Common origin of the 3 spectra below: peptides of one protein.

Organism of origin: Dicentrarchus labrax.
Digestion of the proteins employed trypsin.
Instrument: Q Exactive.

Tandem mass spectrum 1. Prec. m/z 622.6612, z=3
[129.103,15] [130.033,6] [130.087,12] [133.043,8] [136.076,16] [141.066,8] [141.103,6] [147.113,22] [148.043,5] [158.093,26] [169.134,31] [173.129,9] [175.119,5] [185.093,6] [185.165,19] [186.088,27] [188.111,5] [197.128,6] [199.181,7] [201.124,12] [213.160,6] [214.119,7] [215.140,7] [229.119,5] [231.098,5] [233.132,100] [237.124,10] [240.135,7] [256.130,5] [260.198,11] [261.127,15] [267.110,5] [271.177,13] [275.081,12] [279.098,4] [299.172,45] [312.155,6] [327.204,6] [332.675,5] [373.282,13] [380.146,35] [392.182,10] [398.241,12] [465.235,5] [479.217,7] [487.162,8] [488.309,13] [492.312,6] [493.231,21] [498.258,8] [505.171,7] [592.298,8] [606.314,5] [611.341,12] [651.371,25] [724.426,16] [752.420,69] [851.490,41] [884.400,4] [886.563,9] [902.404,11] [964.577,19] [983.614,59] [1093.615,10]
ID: NALVNC[Carbamidomethyl]TELVTYDLIK
Probability: 0.99
Ions assigned: 147.113: y(1) +K | 260.198: y(2) +I | 373.282: y(3) +L | 488.309: y(4) +D | 651.371: y(5) +Y | 752.420: y(6) +T | 851.490: y(7) +V | 964.577: y(8) +L | 1093.615: y(9) +E | 186.088: b(2) +NA | 299.172: b(3) +L | 398.241: b(4) +V | 902.404: b(8) | 129.103: y(1)-H2O | 130.087: y(1)-NH3 | 884.400: b(8)-H2O | 158.093: a(2) | 271.177: a(3) | 173.129: internal VT-CO | 185.165: internal LV-CO | 201.124: internal VT | 213.160: internal LV | 214.119: internal VN | 229.119: internal DL | 231.098: internal TE | 275.081: internal NC[Carbamidomethyl] | 279.098: internal YD | 327.204: internal LVN | 380.146: internal TYD | 392.182: internal YDL | 479.217: internal VTYD | 493.231: internal TYDL | 505.171: internal NC[Carbamidomethyl]TE | 133.043: immonium C(cam) | 136.076: immonium Y

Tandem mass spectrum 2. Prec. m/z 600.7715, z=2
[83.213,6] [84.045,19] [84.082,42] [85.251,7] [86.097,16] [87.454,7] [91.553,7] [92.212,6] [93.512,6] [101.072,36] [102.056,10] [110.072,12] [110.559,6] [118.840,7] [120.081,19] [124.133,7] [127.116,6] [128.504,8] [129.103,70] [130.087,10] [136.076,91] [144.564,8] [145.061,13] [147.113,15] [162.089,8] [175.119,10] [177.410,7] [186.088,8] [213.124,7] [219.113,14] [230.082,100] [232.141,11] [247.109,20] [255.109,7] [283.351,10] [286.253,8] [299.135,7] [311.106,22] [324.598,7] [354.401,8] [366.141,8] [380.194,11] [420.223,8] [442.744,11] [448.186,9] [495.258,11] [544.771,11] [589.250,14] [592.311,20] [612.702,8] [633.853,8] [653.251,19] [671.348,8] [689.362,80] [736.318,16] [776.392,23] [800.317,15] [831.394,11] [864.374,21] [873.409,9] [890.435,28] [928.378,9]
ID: YM[Oxidation]NSPPGQYK
Probability: 0.99
Ions assigned: 147.113: y(1) +K | 495.258: y(4) +GQY | 592.311: y(5) +P | 689.362: y(6) +P | 776.392: y(7) +S | 890.435: y(8) +N | 311.106: b(2) +YM[Oxidation] | 129.103: y(1)-H2O | 130.087: y(1)-NH3 | 420.223: y(3)-H2O | 380.194: y(7)-NH3^2 | 873.409: y(8)-NH3 | 247.109: b(2)-CH4SO | 448.186: b(4)-CH4SO | 299.135: internal NSP | 84.045: immonium Q-NH3 | 84.082: immonium K-NH3 | 101.072: immonium Q | 136.076: immonium Y

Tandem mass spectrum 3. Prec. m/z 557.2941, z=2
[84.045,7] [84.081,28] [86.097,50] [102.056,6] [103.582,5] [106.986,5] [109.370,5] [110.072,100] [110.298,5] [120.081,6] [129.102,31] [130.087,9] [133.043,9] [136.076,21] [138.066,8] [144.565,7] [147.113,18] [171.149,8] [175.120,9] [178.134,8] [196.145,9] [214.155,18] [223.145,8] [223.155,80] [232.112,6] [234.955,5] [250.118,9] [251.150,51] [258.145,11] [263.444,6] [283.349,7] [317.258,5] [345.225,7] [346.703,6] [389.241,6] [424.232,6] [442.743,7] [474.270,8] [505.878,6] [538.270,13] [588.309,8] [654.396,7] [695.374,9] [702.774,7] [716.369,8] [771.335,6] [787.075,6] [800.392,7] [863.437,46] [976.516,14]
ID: HIFQNEGIR
Probability: 0.99
Ions assigned: 175.120: y(1) +R | 345.225: y(3) +GI | 474.270: y(4) +E | 588.309: y(5) +N | 716.369: y(6) +Q | 863.437: y(7) +F | 976.516: y(8) +I | 251.150: b(2) +HI | 223.155: a(2) | 84.045: immonium E-H2O | 86.097: immonium L/I | 102.056: immonium E | 110.072: immonium H | 120.081: immonium F

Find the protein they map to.
Dicarboxylate carrier UCP2 (ucp1, A0A8C4F8S6).

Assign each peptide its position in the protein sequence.
HIFQNEGIR (162-170), NALVNCTELVTYDLIK (183-198), YMNSPPGQYK (239-248).

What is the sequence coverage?
11% (35 of 310 residues).